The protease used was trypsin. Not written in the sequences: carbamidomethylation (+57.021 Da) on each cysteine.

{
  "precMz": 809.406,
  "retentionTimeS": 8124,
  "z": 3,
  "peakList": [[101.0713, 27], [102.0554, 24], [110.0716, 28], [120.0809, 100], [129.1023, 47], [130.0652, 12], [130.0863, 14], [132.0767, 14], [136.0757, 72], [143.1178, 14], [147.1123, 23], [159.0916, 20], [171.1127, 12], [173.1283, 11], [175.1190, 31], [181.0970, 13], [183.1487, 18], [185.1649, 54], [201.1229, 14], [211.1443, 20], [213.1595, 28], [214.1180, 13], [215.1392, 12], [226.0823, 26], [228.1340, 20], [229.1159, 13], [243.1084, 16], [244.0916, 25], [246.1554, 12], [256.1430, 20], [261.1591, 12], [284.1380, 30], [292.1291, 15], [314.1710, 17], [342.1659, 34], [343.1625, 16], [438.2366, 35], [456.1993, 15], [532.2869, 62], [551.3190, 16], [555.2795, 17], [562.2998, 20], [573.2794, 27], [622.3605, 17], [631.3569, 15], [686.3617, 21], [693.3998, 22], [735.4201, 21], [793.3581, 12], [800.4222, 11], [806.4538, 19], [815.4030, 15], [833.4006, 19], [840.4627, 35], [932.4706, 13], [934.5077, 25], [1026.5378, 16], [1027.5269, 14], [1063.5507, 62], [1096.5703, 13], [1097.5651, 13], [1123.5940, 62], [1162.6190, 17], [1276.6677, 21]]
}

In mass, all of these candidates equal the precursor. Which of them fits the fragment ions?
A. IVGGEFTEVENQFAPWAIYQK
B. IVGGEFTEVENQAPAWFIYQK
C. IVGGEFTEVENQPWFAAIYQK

Choice C (IVGGEFTEVENQPWFAAIYQK). In terms of matched b and y ions, the counts are 9 for A, 8 for B and 12 for C.

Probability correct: 0.99
Annotation:
y1: 147.1123
y3: 438.2366
y4: 551.3190
y5: 622.3605
y6: 693.3998
y7: 840.4627
y8: 1026.5378
y9: 1123.5940
y9(2+): 562.2998
b2: 213.1595
b8: 833.4006
b9: 932.4706
y1-H2O: 129.1023
y1-NH3: 130.0863
b8-H2O: 815.4030
a2: 185.1649
int. VGG: 214.1180
int. GGE-H2O: 226.0823
int. GGE: 244.0916
int. VEN: 343.1625
int. PWFAA: 573.2794
int. PWFAAI: 686.3617
imm Q: 101.0713
imm E: 102.0554
imm F: 120.0809
imm Y: 136.0757
imm W: 159.0916